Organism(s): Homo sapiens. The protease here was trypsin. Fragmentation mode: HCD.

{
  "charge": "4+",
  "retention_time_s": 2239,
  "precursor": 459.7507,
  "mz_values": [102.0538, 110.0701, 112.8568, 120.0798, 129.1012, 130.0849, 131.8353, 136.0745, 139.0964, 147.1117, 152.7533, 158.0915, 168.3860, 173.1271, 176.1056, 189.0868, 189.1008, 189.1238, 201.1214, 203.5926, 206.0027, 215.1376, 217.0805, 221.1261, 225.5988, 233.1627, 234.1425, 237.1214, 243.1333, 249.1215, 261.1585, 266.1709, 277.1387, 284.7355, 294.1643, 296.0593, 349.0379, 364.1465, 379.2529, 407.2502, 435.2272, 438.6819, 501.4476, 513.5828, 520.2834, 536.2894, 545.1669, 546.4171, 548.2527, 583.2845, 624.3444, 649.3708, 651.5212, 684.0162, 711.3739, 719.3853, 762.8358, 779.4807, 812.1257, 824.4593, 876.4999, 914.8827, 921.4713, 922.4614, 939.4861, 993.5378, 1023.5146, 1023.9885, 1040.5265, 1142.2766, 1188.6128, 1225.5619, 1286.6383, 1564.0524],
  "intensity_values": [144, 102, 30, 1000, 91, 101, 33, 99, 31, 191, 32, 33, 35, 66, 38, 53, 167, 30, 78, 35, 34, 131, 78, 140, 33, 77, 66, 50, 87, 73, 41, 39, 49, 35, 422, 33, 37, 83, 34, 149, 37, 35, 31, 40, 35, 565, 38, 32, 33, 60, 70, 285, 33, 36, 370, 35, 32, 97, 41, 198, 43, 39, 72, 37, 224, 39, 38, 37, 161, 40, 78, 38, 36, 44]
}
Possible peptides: {"RHIEIFTDLSSRFSK": "near certain, 99%"}
Mods: none; Molecular formula: C82H130N24O24; Precursor error: +2.6 ppm; Intensity explained: 76%; Cleavages seen: 11 of 14; Protein match: X-ray repair cross-complementing protein 5 (XRCC5, P13010); Location: 130-144; Taxon: Homo sapiens; Precursor neutral mass: 1834.974 Da; Order not shown by the fragments: R1-H2, S11-F13
Peak identities: y1 = 147.1117, y2 = 234.1425, y5 = 624.3444, y6 = 711.3739, y7 = 824.4593, y8 = 939.4861, y9 = 1040.5265, b2 = 294.1643, b3 = 407.2502, b4 = 536.2894, b5 = 649.3708, y1-H2O = 129.1012, y1-NH3 = 130.0849, y4-NH3 = 520.2834, y8-H2O = 921.4713, y8-NH3 = 922.4614, y9-NH3 = 1023.5146, b2-NH3 = 277.1387, b12-H2O²⁺ = 719.3853, a2 = 266.1709, a3 = 379.2529, internal LS-CO = 173.1271, internal TD-CO = 189.0868, internal LS = 201.1214, internal IE-CO = 215.1376, internal TD = 217.0805, internal FT-CO = 221.1261, internal IF-CO = 233.1627, internal IE = 243.1333, internal FT = 249.1215, internal IF = 261.1585, internal FTD = 364.1465, imm E = 102.0538, imm H = 110.0701, imm F = 120.0798